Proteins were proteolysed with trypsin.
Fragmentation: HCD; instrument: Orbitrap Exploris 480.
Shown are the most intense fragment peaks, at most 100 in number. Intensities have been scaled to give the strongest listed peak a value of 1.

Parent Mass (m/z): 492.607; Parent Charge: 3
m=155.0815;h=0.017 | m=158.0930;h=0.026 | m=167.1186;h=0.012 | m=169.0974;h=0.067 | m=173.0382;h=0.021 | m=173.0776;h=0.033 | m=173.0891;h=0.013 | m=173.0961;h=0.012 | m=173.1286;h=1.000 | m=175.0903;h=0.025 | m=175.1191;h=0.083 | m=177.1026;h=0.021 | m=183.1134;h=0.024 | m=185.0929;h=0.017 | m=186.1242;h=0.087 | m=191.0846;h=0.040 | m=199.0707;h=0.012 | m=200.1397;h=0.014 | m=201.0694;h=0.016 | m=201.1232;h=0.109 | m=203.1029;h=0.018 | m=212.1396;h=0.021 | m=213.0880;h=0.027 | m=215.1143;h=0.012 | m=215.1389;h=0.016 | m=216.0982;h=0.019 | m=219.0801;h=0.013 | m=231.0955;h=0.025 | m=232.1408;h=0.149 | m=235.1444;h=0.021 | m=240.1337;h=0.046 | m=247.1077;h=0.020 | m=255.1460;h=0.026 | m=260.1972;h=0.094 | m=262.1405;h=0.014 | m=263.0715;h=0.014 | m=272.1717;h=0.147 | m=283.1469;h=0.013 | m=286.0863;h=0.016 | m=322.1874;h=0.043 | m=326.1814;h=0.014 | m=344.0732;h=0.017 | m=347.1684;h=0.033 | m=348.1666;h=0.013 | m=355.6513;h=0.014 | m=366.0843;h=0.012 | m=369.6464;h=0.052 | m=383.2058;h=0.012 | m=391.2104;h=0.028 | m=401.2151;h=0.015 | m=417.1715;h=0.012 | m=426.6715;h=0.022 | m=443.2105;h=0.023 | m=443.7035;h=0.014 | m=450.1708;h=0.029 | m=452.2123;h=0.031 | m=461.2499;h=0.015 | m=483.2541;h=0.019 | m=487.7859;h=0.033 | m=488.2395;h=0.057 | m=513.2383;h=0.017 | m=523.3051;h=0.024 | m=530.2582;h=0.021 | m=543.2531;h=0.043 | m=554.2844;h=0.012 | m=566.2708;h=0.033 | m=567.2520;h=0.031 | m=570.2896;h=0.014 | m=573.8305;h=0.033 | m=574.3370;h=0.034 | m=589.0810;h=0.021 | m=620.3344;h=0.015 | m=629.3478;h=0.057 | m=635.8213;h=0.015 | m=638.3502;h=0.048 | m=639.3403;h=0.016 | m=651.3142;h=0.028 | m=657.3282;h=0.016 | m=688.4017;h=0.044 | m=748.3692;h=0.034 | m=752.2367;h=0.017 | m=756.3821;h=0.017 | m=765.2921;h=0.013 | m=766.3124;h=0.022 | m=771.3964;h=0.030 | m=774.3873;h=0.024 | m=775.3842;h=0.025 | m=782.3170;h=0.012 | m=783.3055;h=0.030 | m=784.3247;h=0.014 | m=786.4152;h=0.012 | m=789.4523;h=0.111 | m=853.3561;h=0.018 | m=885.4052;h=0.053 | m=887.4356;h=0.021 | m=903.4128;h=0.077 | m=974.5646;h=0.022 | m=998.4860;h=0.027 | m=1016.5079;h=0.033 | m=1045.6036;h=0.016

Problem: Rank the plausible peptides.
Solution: SIETAK[Carbamidomethyl]TSNNIIK
Match confidence: 0.90
Other candidates: nothing close

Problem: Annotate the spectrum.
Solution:
a(2)+	173.1286
b(2)-H2O+	183.1134
b(2)+	201.1232
y(2)+	260.1972
int TSNN	417.1715
y(8)++	487.7859
y(9)++	523.3051
y(10)++	573.8305
y(10)++ isotope	574.3370
y(11)-H2O++	629.3478
y(11)++	638.3502
y(6)+	688.4017
b(7)-NH3+	771.3964
y(7)+	789.4523
y(8)+	974.5646
y(9)+	1045.6036

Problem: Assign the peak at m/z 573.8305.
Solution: The annotation at m/z 573.8305 is y(10)++, which stands for the last 10 residues (TAKTSNNIIK), charge 2+.

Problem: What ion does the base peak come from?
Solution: The ion a(2)+ gives the peak at m/z 173.1286; it corresponds to the first 2 residues (SI), charge 1+, minus CO.